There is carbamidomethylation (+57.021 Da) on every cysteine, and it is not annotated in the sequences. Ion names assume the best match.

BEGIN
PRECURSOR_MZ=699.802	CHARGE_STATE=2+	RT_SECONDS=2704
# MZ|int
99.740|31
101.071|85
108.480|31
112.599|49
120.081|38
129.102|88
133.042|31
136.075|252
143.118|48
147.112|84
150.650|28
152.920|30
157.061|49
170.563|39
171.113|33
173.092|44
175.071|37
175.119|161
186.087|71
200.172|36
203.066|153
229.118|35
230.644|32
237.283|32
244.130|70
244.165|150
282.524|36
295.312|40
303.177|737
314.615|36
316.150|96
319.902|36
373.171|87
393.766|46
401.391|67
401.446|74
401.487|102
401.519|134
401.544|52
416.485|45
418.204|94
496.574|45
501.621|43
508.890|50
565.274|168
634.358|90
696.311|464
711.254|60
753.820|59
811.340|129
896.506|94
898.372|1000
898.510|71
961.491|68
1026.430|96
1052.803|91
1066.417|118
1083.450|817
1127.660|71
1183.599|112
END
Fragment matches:
m/z 101.071: immonium Q
m/z 120.081: immonium F
m/z 143.118: LG-28 internal
m/z 171.113: LG internal
m/z 175.071: a2
m/z 175.119: y1
m/z 186.087: GQ internal
m/z 203.066: b2
m/z 229.118: DL internal
m/z 303.177: y2
m/z 316.150: b3
m/z 373.171: b4
m/z 418.204: y3
m/z 565.274: y4
m/z 696.311: y5
m/z 811.340: y6
m/z 898.372: y7
m/z 1026.430: y8
m/z 1066.417: y9-17
m/z 1083.450: y9
Match: SDLGQSDMFDQR - 0.99
PTMs: none
Monoisotopic mass: 1397.5881 Da
Intensity explained: 63%
Protein match: Eukaryotic peptide chain release factor subunit 1 (G4LVG1)
Location: 239-250
Species: Schistosoma mansoni
Neutral mass: 1397.589 Da
Order taken from the database: S1-D2

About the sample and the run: Sample source (organism): Schistosoma mansoni. Recorded for this sample: material: esophageal fragment of adult worm; time: adult, 45 days after mouse infection. The enzyme used for digestion was trypsin. Instrument used: Q Exactive HF.